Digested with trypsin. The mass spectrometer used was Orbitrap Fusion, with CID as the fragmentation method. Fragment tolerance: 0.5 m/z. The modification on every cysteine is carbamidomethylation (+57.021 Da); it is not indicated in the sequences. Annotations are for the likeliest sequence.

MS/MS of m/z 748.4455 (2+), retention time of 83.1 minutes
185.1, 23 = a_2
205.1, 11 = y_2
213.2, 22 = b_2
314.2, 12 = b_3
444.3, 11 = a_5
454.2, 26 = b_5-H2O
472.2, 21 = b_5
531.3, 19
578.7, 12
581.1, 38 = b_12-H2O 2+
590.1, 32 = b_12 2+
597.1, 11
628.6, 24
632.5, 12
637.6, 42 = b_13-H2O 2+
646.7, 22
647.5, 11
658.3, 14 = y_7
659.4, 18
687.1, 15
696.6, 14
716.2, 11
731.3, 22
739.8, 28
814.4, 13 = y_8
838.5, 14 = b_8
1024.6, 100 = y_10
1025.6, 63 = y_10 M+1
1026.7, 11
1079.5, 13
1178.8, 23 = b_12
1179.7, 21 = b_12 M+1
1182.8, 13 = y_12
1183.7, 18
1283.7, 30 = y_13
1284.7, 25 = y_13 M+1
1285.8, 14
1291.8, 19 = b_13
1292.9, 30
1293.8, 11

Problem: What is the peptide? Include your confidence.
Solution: VLTGTPLRPGVSIVS, very high

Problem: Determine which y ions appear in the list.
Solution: y2, y7, y8, y10, y12 and y13.

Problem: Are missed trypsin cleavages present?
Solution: The peptide contains none.

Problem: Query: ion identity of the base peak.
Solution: The peak at m/z 1024.6 is assigned to y_10, which represents the last 10 residues (PLRPGVSIVS), charge 1+.